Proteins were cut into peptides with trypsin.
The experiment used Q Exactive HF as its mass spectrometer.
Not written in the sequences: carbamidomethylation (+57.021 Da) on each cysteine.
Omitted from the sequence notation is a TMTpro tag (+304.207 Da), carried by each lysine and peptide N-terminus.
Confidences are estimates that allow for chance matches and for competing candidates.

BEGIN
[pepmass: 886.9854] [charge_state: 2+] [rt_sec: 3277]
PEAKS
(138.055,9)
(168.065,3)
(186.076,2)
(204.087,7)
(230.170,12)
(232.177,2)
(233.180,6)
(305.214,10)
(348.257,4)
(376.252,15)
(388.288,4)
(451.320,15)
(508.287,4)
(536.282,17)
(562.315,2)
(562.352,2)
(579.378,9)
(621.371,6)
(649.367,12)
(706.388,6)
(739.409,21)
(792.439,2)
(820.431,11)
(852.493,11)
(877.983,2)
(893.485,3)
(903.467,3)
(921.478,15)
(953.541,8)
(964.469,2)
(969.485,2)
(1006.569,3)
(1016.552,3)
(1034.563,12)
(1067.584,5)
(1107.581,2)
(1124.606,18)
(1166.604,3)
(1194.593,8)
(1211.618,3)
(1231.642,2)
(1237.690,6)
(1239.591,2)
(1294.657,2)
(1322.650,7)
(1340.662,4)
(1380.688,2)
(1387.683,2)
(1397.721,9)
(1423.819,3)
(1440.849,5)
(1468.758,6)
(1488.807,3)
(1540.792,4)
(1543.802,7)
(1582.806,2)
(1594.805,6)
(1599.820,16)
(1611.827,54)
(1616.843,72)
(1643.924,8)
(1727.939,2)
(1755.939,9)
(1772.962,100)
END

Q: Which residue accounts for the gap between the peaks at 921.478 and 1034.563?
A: The match is leucine or isoleucine (L/I): gap 113.085, residue mass 113.084.

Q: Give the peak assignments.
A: 451.320 y1 +K; 579.378 y2 +Q; 739.409 y3 +C; 852.493 y4 +L; 953.541 y5 +T; 1067.584 y6 +N; 1124.606 y7 +G; 1237.690 y8 +I; 1397.721 y9 +C; 376.252 b1 +A; 536.282 b2 +C; 649.367 b3 +I; 706.388 b4 +G; 820.431 b5 +N; 921.478 b6 +T; 1034.563 b7 +L; 1194.593 b8 +C; 1322.650 b9 +Q; 562.352 y2-NH3; 1107.581 y7-NH3; 1380.688 y9-NH3; 903.467 b6-H2O; 1016.552 b7-H2O; 348.257 a1; 508.287 a2; 621.371 a3; 792.439 a5; 893.485 a6; 1006.569 a7; 1166.604 a8; 1294.657 a9; 877.983 precursor-H2O^2; 1772.962 precursor; 305.214 cleaved tag

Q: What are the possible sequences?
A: ACIGNTLCQK
Confidence: 0.99